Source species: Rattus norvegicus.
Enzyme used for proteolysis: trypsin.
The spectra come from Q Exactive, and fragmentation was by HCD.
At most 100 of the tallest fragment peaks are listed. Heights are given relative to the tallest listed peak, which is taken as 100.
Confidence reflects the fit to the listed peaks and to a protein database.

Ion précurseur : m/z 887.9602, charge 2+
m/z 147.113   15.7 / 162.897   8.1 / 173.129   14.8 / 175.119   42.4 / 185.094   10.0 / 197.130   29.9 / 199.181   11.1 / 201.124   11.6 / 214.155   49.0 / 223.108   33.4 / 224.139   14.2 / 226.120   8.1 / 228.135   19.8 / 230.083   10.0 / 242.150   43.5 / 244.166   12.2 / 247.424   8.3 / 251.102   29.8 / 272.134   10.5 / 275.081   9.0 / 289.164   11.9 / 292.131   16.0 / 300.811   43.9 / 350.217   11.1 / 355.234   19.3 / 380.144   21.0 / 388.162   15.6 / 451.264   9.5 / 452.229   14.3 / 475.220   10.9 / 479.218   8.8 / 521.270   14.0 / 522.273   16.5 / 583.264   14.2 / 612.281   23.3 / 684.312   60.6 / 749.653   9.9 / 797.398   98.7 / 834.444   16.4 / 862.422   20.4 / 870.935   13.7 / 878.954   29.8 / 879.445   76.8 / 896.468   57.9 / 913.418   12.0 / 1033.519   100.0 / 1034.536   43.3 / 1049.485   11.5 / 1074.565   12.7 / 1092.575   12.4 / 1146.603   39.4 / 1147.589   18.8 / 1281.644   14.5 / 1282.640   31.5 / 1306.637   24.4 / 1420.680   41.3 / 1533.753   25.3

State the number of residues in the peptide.
It has 14 residues.

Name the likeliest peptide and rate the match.
QLLNC[Carbamidomethyl]LHVITMYNR
How sure: 99%

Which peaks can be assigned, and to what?
175.119 [y1]; 214.155 [a2]; 224.139 [b2-H2O]; 228.135 [int. LN]; 242.150 [b2]; 272.134 [y2-NH3]; 275.081 [int. NC[Carbamidomethyl]]; 289.164 [y2]; 350.217 [int. LHV]; 355.234 [b3]; 388.162 [int. LNC[Carbamidomethyl]]; 451.264 [b4-H2O]; 452.229 [y3]; 583.264 [y4]; 612.281 [b5-NH3]; 684.312 [y5]; 797.398 [y6]; 862.422 [b7-NH3]; 878.954 [prec-H2O++]; 879.445 [b7]; 896.468 [y7]; 1033.519 [y8]; 1074.565 [b9-NH3]; 1146.603 [y9]; 1306.637 [y10]; 1420.680 [y11]; 1533.753 [y12]